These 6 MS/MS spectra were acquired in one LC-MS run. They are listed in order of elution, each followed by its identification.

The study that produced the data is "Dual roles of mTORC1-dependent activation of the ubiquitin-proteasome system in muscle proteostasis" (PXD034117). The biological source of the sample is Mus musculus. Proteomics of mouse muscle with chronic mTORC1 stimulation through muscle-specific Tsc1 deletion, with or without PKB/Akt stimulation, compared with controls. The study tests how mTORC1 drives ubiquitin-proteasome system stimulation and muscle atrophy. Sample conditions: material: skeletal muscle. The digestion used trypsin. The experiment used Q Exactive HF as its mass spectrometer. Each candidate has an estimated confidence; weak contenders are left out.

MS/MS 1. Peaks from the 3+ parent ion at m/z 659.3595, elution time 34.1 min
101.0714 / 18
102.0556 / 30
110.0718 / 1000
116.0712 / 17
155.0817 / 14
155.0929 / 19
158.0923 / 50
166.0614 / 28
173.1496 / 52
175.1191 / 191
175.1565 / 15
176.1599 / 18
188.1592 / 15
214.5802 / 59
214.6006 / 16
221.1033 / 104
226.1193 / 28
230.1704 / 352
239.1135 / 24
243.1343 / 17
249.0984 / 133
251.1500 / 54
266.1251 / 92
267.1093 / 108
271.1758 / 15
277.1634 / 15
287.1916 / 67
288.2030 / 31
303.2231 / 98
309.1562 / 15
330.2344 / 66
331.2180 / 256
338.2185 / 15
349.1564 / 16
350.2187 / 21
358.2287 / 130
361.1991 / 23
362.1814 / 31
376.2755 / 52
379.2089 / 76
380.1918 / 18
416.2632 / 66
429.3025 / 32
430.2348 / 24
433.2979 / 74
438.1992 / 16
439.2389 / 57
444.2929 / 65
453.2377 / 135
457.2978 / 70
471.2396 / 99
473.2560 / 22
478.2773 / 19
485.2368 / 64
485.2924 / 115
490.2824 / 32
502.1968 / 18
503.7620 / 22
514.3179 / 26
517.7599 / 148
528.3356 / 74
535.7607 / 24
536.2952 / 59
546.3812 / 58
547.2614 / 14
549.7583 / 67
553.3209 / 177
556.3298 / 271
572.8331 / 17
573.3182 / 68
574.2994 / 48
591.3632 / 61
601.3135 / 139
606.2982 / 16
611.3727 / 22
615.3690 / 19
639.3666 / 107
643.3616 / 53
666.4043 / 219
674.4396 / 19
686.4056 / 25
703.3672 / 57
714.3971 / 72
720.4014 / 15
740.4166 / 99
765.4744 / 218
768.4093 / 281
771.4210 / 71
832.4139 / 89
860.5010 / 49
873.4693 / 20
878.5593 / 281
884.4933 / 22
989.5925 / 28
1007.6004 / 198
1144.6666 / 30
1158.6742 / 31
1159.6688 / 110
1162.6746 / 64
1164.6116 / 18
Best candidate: [TMT6plex]-TPGAM[Oxidation]EHELVLHQLR
Est. probability: 0.99
Alternative assignments: none found
Modifications: a TMT 6/10/11-plex tag on the N-terminus and oxidation on M5 | Intensity explained: 67% | Neutral mass: 1975.057 Da
Ions assigned: 175.12 y1, 288.20 y2, 416.26 y3, 553.32 y4, 277.16 y4++, 666.40 y5, 765.47 y6, 878.56 y7, 1007.60 y8, 1144.67 y9, 572.83 y9++, 331.22 b1, 485.29 b3, 556.33 b4, 703.37 b5, 832.41 b6, 485.24 b7++, 549.76 b8++, 606.30 b9++, 158.09 y1-NH3, 271.18 y2-NH3, 536.30 y4-NH3, 989.59 y8-H2O, 639.37 b5-CH4SO, 768.41 b6-CH4SO, 303.22 a1, 457.30 a3, 528.34 a4, 155.08 int(PG), 226.12 int(PGA), 239.11 int(EH-CO), 243.13 int(EL), 249.10 int(EH-H2O), 251.15 int(LH), 266.13 int(HQ), 267.11 int(EH), 350.22 int(VLH), 362.18 int(HEL-H2O), 379.21 int(LHQ), 380.19 int(HEL), 478.28 int(VLHQ), 502.20 int(PGAM[Oxidation]E), 101.07 imm Q, 102.06 imm E, 110.07 imm H, 230.17 tag ion
Probable second peptide in the scan: [TMT6plex]-GAVGEQLGK[TMT6plex] (2+), giving 358.23 b2, 376.28 y1, 433.30 y2, 514.32 b4, 546.38 y3, 643.36 b5, 674.44 y4, 771.42 b6, 860.50 y6

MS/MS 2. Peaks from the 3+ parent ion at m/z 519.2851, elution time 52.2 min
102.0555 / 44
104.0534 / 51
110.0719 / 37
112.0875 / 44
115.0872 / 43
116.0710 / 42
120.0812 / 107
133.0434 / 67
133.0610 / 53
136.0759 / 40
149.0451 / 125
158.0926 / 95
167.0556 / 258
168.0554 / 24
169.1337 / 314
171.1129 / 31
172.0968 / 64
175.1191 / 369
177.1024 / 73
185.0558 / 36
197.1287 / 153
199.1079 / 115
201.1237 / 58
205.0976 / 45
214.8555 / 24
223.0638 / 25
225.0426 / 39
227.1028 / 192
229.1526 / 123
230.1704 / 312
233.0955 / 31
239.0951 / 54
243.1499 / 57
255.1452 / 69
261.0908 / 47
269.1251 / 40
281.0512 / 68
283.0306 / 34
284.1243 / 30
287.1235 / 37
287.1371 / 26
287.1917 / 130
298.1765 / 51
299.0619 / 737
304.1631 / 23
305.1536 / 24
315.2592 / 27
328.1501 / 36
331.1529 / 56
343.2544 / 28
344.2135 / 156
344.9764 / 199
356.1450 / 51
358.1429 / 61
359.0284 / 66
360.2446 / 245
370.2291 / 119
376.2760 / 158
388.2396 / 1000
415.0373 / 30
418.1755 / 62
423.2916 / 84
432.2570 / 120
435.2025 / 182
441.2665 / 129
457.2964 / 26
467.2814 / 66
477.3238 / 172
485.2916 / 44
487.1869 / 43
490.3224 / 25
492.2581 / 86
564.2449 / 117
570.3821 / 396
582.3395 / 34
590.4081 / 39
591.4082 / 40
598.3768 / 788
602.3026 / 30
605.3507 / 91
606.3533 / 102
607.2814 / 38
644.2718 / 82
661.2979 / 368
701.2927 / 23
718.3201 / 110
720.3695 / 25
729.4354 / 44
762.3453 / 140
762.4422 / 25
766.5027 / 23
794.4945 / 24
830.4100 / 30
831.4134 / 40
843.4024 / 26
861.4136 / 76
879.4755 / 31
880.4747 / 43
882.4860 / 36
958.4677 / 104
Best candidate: [TMT6plex]-GTPLPVTPEMER
Est. probability: 0.99
Alternative assignments: none found
Modifications: a TMT 6/10/11-plex tag on the N-terminus | Intensity explained: 49% | Protein: Nebulin (Neb, A0A571BF58) | Organism: Mus musculus | Neutral mass: 1554.833 Da
Ions assigned: 175.12 y1, 304.16 y2, 435.20 y3, 564.24 y4, 661.30 y5, 331.15 y5++, 762.35 y6, 861.41 y7, 958.47 y8, 287.19 b1, 388.24 b2, 485.29 b3, 598.38 b4, 794.49 b6, 158.09 y1-NH3, 287.14 y2-NH3, 418.18 y3-NH3, 644.27 y5-NH3, 843.40 y7-H2O, 370.23 b2-H2O, 467.28 b3-H2O, 360.24 a2, 457.30 a3, 570.38 a4, 766.50 a6, 298.18 int(PVT), 328.15 int(TPE), 358.14 int(PEM), 487.19 int(PEME), 102.06 imm E, 104.05 imm M, 112.09 imm R-NH3, 230.17 tag ion

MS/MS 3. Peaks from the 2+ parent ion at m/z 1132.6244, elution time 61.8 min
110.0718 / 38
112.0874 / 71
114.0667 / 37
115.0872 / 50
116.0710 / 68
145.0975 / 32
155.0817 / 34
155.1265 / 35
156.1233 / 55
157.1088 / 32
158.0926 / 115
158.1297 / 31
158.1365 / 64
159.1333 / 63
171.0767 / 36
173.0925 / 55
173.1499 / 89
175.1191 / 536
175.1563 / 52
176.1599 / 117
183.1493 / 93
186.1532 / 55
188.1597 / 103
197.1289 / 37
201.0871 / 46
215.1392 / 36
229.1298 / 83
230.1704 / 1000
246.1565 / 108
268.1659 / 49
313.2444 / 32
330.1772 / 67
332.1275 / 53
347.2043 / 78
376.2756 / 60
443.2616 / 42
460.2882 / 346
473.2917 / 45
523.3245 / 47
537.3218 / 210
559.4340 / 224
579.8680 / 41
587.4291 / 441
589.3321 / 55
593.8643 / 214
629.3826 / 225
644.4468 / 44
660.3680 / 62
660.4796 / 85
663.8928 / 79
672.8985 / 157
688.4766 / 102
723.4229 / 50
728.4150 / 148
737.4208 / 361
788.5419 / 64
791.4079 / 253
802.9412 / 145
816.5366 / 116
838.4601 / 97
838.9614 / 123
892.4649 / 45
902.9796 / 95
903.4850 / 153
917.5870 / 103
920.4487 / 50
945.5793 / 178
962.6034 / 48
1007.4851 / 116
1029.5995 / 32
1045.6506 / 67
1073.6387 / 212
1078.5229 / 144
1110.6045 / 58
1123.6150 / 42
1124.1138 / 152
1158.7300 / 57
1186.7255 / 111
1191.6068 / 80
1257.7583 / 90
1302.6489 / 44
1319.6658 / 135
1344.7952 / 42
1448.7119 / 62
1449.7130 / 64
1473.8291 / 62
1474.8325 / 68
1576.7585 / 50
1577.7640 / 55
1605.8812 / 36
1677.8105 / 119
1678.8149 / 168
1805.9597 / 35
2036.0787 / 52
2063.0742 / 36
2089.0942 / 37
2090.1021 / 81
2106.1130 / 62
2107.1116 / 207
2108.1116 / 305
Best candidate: [TMT6plex]-K[TMT6plex]TQEQLASEMAELTAR
Est. probability: 0.99
Alternative assignments: none found
Modifications: a TMT 6/10/11-plex tag on the N-terminus and a TMT 6/10/11-plex tag on K1 | Intensity explained: 71% | Protein: Moesin (Msn, P26041) | Location: 412-427 | Organism: Mus musculus | Neutral mass: 2263.234 Da
Ions assigned: 175.12 y1, 246.16 y2, 347.20 y3, 460.29 y4, 589.33 y5, 660.37 y6, 791.41 y7, 920.45 y8, 1007.49 y9, 1078.52 y10, 1191.61 y11, 1319.67 y12, 1448.71 y13, 1576.76 y14, 1677.81 y15, 587.43 b1, 688.48 b2, 816.54 b3, 945.58 b4, 1073.64 b5, 1186.73 b6, 1257.76 b7, 1344.80 b8, 672.90 b8++, 1473.83 b9, 737.42 b9++, 802.94 b10++, 838.46 b11++, 902.98 b12++, 157.11 y1-H2O, 158.09 y1-NH3, 229.13 y2-NH3, 330.18 y3-NH3, 443.26 y4-NH3, 1302.65 y12-NH3, 663.89 b8-H2O++, 728.42 b9-H2O++, 559.43 a1, 660.48 a2, 788.54 a3, 917.59 a4, 1158.73 a6, 1123.62 parent-H2O++, 1124.11 parent-NH3++, 145.10 int(TA-CO), 155.08 int(TA-H2O), 173.09 int(TA), 197.13 int(LT-H2O), 201.09 int(AE), 215.14 int(LT), 332.13 int(EMA), 112.09 imm R-NH3, 230.17 tag ion, 838.96 b11++ M+1, 903.49 b12++ M+1, 1449.71 y13 M+1, 1474.83 b9 M+1, 1577.76 y14 M+1, 1678.81 y15 M+1

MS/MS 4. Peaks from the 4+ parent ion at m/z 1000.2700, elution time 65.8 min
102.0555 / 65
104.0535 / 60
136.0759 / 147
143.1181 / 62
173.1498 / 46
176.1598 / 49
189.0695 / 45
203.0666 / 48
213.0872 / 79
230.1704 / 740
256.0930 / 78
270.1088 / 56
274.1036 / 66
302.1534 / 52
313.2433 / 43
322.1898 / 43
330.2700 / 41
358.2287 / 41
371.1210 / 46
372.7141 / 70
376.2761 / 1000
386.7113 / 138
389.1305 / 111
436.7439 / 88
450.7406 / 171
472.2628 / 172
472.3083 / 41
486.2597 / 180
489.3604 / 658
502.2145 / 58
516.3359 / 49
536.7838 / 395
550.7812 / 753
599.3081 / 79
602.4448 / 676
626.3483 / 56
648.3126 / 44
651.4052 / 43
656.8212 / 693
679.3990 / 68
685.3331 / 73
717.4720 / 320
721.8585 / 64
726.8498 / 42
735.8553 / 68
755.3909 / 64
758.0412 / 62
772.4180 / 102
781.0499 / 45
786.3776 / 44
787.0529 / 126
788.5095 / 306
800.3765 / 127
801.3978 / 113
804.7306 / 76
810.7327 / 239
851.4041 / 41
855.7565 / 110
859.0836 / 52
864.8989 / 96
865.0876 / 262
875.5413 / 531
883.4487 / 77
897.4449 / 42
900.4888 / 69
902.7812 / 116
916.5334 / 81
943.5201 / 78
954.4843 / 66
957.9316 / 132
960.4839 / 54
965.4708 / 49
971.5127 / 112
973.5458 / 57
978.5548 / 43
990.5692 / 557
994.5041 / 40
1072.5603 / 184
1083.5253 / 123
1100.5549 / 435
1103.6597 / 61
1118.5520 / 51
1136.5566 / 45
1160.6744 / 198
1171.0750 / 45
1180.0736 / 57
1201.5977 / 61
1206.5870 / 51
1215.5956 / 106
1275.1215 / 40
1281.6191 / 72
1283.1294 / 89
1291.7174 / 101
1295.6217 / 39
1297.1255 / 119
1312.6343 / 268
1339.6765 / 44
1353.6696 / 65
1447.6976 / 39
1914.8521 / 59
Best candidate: [TMT6plex]-QREEQAEPDGTEDADK[TMT6plex]SAYLM[Oxidation]GLNSADLLK[TMT6plex]
Est. probability: 0.99
Alternative assignments: none found
Modifications: a TMT 6/10/11-plex tag on the N-terminus, a TMT 6/10/11-plex tag on K16, oxidation on M21 and a TMT 6/10/11-plex tag on K30 | Intensity explained: 63% | Protein: Myosin-6 (Myh6, Q02566) | Location: 369-398 | Organism: Mus musculus | Neutral mass: 3997.051 Da
Ions assigned: 376.28 y1, 489.36 y2, 602.44 y3, 717.47 y4, 788.51 y5, 875.54 y6, 358.23 b1, 322.19 b3++, 772.42 b4, 386.71 b4++, 450.74 b5++, 971.51 b6, 486.26 b6++, 1100.55 b7, 550.78 b7++, 599.31 b8++, 1312.63 b9, 656.82 b9++, 685.33 b10++, 735.86 b11++, 800.38 b12++, 626.35 b3-NH3, 755.39 b4-NH3, 883.45 b5-NH3, 954.48 b6-NH3, 1083.53 b7-NH3, 648.31 b9-NH3++, 726.85 b11-H2O++, 943.52 a6, 1072.56 a7, 213.09 int(PD), 256.09 int(DGT-H2O), 270.11 int(PDG), 274.10 int(DGT), 516.34 int(K[TMT6plex]SA), 679.40 int(K[TMT6plex]SAY), 102.06 imm E, 104.05 imm M, 136.08 imm Y, 230.17 tag ion

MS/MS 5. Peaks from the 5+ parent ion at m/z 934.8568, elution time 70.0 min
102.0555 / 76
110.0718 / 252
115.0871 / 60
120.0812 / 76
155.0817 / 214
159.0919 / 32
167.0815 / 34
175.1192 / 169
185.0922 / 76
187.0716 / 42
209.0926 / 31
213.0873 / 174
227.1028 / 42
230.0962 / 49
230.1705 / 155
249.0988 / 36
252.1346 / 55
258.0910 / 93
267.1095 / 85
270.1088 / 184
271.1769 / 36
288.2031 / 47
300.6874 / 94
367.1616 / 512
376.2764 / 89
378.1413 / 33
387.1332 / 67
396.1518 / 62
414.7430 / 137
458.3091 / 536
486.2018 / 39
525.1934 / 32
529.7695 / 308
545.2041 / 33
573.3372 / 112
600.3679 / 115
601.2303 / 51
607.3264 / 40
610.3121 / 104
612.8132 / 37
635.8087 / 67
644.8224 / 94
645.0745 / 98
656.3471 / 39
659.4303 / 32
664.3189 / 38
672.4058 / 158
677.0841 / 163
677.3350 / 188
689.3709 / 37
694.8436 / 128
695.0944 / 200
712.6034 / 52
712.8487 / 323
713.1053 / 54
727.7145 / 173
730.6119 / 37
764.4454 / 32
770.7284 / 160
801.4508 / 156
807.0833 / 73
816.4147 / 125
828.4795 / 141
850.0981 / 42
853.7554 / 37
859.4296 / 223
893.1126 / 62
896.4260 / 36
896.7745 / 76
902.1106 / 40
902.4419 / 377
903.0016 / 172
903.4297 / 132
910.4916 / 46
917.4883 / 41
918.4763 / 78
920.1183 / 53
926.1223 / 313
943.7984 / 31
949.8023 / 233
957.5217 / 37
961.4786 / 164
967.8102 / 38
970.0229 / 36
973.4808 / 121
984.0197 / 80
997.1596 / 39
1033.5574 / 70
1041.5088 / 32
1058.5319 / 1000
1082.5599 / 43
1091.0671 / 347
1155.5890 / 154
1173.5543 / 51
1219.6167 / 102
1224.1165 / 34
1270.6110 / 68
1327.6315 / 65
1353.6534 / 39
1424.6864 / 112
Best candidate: [TMT6plex]-RVDIDEFDENK[TMT6plex]FVDEHEEAAAAAGEPGPDPC[Carbamidomethyl]EVDGLLR
Est. probability: 0.99
Alternative assignments: none found
Modifications: a TMT 6/10/11-plex tag on the N-terminus, a TMT 6/10/11-plex tag on K11 and carbamidomethylation on C31 | Intensity explained: 81% | Protein: Actin-related protein 2/3 complex subunit 5-like protein (Arpc5l, Q9D898) | Location: 12-49 | Organism: Mus musculus | Neutral mass: 4669.248 Da
Ions assigned: 175.12 y1, 288.20 y2, 458.31 y4, 573.34 y5, 672.41 y6, 801.45 y7, 961.48 y8, 1058.53 y9, 529.77 y9++, 1173.55 y10, 1270.61 y11, 635.81 y11++, 1327.63 y12, 664.32 y12++, 1424.69 y13, 712.85 y13++, 600.37 b3, 300.69 b3++, 828.48 b5, 414.74 b5++, 957.52 b6, 1219.62 b8, 610.31 b8++, 910.49 b11++, 607.33 b11+++, 984.02 b12++, 656.35 b12+++, 1033.56 b13++, 689.37 b13+++, 1091.07 b14++, 727.71 b14+++, 1155.59 b15++, 770.73 b15+++, 1224.12 b16++, 816.41 b16+++, 859.43 b17+++, 902.44 b18+++, 926.12 b19+++, 949.80 b20+++, 973.48 b21+++, 997.16 b22+++, 271.18 y2-NH3, 1041.51 y9-NH3, 903.43 y18-H2O++, 1082.56 b14-NH3++, 155.08 int(PG), 185.09 int(PD-CO), 187.07 int(GE), 209.09 int(EP-H2O), 213.09 int(PD), 227.10 int(EP), 230.10 int(PC[Carbamidomethyl]-CO), 249.10 int(EH-H2O), 252.13 int(PGP), 258.09 int(PC[Carbamidomethyl]), 267.11 int(EH), 270.11 int(GPD), 367.16 int(PGPD), 378.14 int(EHE-H2O), 387.13 int(PC[Carbamidomethyl]E), 396.15 int(EHE), 486.20 int(PC[Carbamidomethyl]EV), 525.19 int(EHEE), 601.23 int(PC[Carbamidomethyl]EVD), 102.06 imm E, 110.07 imm H, 120.08 imm F, 230.17 tag ion

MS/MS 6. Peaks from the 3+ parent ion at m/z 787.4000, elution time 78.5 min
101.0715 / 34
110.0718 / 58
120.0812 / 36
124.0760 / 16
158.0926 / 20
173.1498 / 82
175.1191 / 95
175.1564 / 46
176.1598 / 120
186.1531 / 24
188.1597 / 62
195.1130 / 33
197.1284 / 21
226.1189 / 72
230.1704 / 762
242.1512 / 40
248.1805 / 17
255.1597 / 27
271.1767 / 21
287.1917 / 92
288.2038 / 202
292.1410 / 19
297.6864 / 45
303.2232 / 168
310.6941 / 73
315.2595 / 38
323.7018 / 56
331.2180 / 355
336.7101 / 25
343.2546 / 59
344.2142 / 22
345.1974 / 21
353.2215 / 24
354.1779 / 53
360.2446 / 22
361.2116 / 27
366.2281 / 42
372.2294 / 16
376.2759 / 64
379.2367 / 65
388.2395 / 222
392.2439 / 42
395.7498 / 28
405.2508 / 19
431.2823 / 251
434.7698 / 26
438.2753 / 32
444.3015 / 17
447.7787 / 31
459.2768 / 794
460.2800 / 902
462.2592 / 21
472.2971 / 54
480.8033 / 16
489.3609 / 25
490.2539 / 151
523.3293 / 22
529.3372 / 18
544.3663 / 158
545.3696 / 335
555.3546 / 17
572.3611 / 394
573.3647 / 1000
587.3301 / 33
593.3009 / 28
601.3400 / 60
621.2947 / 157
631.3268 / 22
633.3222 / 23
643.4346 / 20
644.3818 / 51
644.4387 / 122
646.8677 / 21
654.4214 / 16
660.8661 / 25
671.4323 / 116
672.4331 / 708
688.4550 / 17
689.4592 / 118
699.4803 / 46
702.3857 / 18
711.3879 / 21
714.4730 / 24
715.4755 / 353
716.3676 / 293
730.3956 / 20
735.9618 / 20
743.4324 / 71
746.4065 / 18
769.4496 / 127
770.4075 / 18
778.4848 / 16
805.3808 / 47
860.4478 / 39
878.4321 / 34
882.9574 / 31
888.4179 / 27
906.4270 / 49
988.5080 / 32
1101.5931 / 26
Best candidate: [TMT6plex]-MEMPSTPQQLQNLTEDIR
Est. probability: 0.90
Alternative assignments: none found
Modifications: a TMT 6/10/11-plex tag on the N-terminus | Intensity explained: 17% | Protein: Laminin subunit beta-1 (Lamb1, P02469) | Location: 1531-1548 | Organism: Mus musculus | Neutral mass: 2359.178 Da
Ions assigned: 175.12 y1, 288.20 y2, 633.32 y5, 746.41 y6, 860.45 y7, 988.51 y8, 1101.59 y9, 361.21 b1, 490.25 b2, 621.29 b3, 805.38 b5, 906.43 b6, 158.09 y1-NH3, 271.18 y2-NH3, 888.42 b6-H2O, 462.26 a2, 593.30 a3, 878.43 a6, 101.07 imm Q, 230.17 tag ion